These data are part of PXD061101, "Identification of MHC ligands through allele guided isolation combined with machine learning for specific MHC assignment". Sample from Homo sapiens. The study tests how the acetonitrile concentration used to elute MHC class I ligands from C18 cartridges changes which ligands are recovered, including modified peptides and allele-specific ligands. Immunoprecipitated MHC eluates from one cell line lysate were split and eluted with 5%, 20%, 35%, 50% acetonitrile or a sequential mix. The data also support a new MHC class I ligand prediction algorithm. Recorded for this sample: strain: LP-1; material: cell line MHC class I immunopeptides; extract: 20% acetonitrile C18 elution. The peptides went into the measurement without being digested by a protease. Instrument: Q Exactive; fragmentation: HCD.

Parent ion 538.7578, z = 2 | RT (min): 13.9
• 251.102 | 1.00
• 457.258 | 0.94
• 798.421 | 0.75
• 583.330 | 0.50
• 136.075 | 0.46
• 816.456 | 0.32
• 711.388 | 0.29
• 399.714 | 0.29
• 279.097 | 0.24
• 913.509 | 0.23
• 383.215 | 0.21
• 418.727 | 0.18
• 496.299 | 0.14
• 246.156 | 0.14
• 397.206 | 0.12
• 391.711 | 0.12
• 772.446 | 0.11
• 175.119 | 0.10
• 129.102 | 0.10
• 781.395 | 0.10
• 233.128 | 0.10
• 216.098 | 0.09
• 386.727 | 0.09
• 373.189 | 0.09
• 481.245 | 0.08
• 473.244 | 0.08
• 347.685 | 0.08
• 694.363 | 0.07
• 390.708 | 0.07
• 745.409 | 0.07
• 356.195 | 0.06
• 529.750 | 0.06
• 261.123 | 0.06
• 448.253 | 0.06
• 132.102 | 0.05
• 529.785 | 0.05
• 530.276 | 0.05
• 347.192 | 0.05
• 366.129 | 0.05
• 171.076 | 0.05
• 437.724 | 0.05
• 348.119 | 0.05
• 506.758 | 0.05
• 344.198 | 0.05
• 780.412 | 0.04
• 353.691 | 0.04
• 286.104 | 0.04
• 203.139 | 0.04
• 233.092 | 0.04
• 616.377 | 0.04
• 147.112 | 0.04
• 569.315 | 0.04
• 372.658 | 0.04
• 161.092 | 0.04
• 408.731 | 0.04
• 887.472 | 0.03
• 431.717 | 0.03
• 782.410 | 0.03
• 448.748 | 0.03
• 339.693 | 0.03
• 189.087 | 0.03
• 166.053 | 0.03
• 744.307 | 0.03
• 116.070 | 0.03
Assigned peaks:
175.12,y1
246.16,y2
383.22,y3
496.30,y4
583.33,y5
711.39,y6
356.20,y6^2
798.42,y7
399.71,y7^2
481.25,y8^2
279.10,b2
366.13,b3
694.36,y6-17
347.19,y6-18^2
347.69,y6-17^2
780.41,y7-18
781.40,y7-17
390.71,y7-18^2
348.12,b3-18
251.10,a2
529.75,prec-18^2
216.10,SQ internal
136.08,imm Y
Leading candidate: DYSQSLHAR - 99%
Cleavages seen: 8 of 8
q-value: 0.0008
Source protein: Oxidative stress-responsive serine-rich protein 1 (OSER1, Q9NX31)
Species: Homo sapiens
Stretches of unproven order: none